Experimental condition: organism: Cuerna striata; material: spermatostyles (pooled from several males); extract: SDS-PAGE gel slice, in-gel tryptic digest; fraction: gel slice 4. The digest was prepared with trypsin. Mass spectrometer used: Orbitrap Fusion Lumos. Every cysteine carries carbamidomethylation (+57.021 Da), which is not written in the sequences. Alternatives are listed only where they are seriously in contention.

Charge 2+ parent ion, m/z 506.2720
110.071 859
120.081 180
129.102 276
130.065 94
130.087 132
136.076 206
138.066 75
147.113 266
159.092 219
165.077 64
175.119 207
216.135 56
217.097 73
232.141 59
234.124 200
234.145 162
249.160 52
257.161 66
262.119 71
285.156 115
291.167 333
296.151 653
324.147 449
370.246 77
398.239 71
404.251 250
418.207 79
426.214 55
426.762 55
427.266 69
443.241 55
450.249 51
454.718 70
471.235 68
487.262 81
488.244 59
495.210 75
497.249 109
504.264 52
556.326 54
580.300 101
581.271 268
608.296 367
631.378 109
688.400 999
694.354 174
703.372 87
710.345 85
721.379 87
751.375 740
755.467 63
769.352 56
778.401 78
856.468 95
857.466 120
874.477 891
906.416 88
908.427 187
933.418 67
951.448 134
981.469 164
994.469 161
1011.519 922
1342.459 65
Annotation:
147.113 → y1
234.145 → y2
291.167 → y3
404.251 → y4
631.378 → y7
688.400 → y8
874.477 → y9
324.147 → b2
495.210 → b5
608.296 → b6
721.379 → b7
778.401 → b8
129.102 → y1-H2O
130.087 → y1-NH3
216.135 → y2-H2O
856.468 → y9-H2O
703.372 → b7-H2O
296.151 → a2
580.300 → a6
285.156 → int. GGGL
110.071 → imm. H
159.092 → imm. W
Sequence: HWGGGLLGSK
Probability: 0.99
Alternatives: nothing close
Mods: none | Molecular formula: C46H70N14O12 | Monoisotopic mass: 1010.5298 Da | Matched intensity: 54% | Order taken from the database: none
Probable second peptide in the scan: NFGLYNER, charge 2, m/z 506.75; its peaks: y1 175.119, b2 262.119, y3 418.207, y4 581.271, y5 694.354, y6 751.375